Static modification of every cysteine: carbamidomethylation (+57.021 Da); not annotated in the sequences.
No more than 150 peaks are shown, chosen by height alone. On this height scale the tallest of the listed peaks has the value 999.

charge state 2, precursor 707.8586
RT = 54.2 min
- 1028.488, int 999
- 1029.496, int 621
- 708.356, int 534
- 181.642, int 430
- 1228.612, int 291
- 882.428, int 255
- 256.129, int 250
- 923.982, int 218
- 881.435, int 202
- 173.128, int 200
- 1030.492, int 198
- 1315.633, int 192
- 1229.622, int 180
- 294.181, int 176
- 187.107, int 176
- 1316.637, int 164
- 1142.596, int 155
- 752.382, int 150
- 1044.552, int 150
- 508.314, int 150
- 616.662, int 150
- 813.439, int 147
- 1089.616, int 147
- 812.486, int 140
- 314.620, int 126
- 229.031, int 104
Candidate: VSSIFEDETLFK, almost certain, 99%
Elemental formula: C65H99N13O22 | Theoretical neutral mass: 1413.7028 Da | Share of listed intensity explained: 58% | Bond coverage: 7 of 11 | From protein: Serine/threonine-protein kinase/endoribonuclease IRE1 (IRE1, P32361) | Precursor neutral mass: 1413.703 Da | Order not shown by the fragments: S3-I4, D7-E8, T9-L10, F11-K12
What each peak is:
b2: 187.107
b3-H2O: 256.129
y2: 294.181
y4: 508.314
y6: 752.382
y7: 881.435
y8: 1028.488
y8 M+1: 1029.496
y8 M+2: 1030.492
y10: 1228.612
y10 M+1: 1229.622
y11: 1315.633
y11 M+1: 1316.637

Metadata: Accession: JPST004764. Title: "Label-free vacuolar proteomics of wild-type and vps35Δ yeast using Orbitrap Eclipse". The sample comes from Saccharomyces cerevisiae. Experimental condition: strain: BY4741; material: isolated vacuoles; genotype: wild type; time: stationary phase. The proteins were cleaved with trypsin. Acquisition: HCD on Orbitrap Eclipse.